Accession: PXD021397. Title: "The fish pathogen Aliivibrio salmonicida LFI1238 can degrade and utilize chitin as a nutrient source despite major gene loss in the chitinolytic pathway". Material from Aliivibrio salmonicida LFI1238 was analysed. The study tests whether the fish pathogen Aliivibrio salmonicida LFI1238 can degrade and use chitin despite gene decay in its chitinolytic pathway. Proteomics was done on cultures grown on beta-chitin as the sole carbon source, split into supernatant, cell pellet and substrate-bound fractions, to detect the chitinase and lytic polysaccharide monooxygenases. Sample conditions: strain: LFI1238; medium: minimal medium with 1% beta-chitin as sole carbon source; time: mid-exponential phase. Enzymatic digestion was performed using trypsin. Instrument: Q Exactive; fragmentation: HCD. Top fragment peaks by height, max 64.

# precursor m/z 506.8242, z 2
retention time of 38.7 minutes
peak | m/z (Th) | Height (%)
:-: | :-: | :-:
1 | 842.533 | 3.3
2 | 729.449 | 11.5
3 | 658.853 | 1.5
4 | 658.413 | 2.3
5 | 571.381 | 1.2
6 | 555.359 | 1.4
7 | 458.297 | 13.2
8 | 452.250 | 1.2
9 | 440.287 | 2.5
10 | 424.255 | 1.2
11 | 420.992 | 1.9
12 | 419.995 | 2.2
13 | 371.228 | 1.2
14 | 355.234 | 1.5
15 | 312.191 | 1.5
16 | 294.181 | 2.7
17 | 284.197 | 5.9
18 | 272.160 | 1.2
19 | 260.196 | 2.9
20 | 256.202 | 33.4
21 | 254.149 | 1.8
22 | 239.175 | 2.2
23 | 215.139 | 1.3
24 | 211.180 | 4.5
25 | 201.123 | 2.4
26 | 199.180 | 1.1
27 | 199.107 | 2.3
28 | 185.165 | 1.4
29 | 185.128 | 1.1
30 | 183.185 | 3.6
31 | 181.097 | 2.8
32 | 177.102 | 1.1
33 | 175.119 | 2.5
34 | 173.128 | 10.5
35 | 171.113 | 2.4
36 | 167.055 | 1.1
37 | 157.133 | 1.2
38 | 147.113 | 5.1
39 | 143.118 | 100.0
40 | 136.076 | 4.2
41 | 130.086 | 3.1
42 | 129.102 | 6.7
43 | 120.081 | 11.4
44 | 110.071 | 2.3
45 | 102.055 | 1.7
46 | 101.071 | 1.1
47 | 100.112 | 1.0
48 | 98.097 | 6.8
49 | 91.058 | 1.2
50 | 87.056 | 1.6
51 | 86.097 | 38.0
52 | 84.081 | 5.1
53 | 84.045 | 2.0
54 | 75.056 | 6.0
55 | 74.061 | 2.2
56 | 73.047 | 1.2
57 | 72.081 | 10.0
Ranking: {"[+57.0215]-ILASLPTIK": 0.90}
Mods: carbamidomethylation on the N-terminus; Chemical formula: C47H85N11O13; Calculated monoisotopic mass: 1011.6328 Da; Precursor error: +1.0 ppm; Explained intensity: 78%; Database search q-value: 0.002; Precursor neutral mass: 1011.634 Da
Peak labels: a1+ at 143.118 | imm(L/I) at 86.097 | a2+ at 256.202 | y4+ at 458.297 | y7+ at 729.449 | internal-SL-CO at 173.128 | y1-H2O+ at 129.102 | b2+ at 284.197 | y1+ at 147.113 | imm(K-NH3) at 84.081 | y8+ at 842.533 | y1-NH3+ at 130.086 | y2+ at 260.196 | internal-PT-H2O at 181.097 | internal-LPT-H2O at 294.181 | y4-H2O+ at 440.287 | b1+ at 171.113 | internal-SL at 201.123 | y6+ at 658.413 | internal-PT at 199.107 | imm(T) at 74.061 | internal-LAS-H2O at 254.149 | internal-LPT at 312.191 | b3+ at 355.234 | internal-TI at 215.139 | b4-H2O+ at 424.255 | internal-LA-CO at 157.133 | y5+ at 571.381 | internal-LAS at 272.160 | internal-LA at 185.128